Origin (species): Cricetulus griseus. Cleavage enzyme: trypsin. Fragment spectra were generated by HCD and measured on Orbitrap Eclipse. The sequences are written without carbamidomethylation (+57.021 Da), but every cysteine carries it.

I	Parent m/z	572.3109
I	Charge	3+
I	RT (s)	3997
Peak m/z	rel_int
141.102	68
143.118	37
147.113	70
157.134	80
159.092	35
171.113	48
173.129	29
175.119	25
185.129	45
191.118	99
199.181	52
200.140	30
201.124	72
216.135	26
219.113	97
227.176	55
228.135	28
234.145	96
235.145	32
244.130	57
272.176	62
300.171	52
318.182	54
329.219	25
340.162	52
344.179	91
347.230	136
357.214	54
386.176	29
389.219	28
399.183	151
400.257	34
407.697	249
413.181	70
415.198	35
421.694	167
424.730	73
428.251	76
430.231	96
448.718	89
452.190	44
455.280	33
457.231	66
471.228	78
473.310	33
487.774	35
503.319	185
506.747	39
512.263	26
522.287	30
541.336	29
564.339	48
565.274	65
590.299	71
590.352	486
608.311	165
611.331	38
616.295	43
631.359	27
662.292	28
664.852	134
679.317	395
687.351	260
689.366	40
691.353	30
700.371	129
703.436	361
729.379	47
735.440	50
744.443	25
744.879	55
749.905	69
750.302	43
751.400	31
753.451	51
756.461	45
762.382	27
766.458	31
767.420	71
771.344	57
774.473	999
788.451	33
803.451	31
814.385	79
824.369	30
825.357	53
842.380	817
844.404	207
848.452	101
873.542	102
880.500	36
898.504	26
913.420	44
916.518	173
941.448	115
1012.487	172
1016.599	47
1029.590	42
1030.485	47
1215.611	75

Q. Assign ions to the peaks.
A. 143.12 VA-CO internal, 147.11 y1, 157.13 AL-CO internal, 171.11 VA internal, 173.13 LS-CO internal, 185.13 AL internal, 200.14 IN-CO internal, 201.12 LS internal, 216.14 y2-H2O, 228.14 IN internal, 234.15 y2, 244.13 SGV internal, 329.22 y3-H2O, 340.16 b7 2+, 347.23 y3, 357.21 LSGV internal, 413.18 b8-NH3 2+, 421.69 b8 2+, 452.19 b5, 471.23 b9 2+, 503.32 y5, 506.75 b10 2+, 565.27 b6, 590.35 y6, 662.29 b7-NH3, 679.32 b7, 703.44 y7, 749.91 y14-NH3 2+, 756.46 y8-H2O, 774.47 y8, 814.39 a8, 824.37 b8-H2O, 825.36 b8-NH3, 842.38 b8, 873.54 y9, 941.45 b9, 1012.49 b10

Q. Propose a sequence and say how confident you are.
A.
#1 AAGHDINYVALSGVLSK (0.99)

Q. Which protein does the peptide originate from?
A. Alpha-methylacyl-CoA racemase (LOC100758278, A0A3L7I507), residues 119 to 135 (other genes whose proteins hold it: 1).

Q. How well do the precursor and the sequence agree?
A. The expected m/z is 572.3089, making the error +3.4 ppm.

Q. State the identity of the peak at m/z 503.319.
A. What appears at m/z 503.319 is y5, namely the last 5 residues (GVLSK), charge 1+.

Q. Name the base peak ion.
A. m/z 774.473 is labelled y8, which refers to the last 8 residues (ALSGVLSK), charge 1+.